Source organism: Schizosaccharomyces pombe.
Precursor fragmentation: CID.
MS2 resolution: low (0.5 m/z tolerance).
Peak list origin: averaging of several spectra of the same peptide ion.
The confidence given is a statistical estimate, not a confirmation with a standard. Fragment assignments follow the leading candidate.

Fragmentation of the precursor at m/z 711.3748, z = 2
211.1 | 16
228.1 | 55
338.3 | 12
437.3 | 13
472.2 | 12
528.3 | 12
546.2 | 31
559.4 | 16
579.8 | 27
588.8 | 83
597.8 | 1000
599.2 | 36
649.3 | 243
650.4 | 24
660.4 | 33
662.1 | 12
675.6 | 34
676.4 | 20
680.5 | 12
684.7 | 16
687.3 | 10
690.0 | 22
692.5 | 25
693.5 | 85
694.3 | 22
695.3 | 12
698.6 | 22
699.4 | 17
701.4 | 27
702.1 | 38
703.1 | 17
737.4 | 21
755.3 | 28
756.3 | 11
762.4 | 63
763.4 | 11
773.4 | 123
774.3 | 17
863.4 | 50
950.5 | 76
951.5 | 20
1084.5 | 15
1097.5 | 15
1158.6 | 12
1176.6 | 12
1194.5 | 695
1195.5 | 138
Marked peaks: 649.3 (y5+) | 762.4 (y6+ +L) | 863.4 (y7+ +T) | 950.5 (y8+ +S) | 1194.5 (y10+ +PF) | 597.8 (y10++) | 228.1 (b2+ +VQ) | 660.4 (b6+) | 773.4 (b7+ +L) | 1084.5 (b10+ +PDV) | 588.8 (y10-H2O++) | 211.1 (b2-NH3+) | 755.3 (b7-H2O+) | 650.4 (y5+ isotope) | 763.4 (y6+ isotope) | 774.3 (b7+ isotope) | 951.5 (y8+ isotope) | 1195.5 (y10+ isotope)
Candidate: VQPFSTLPDVYR
Reliability: near certain
PTMs: none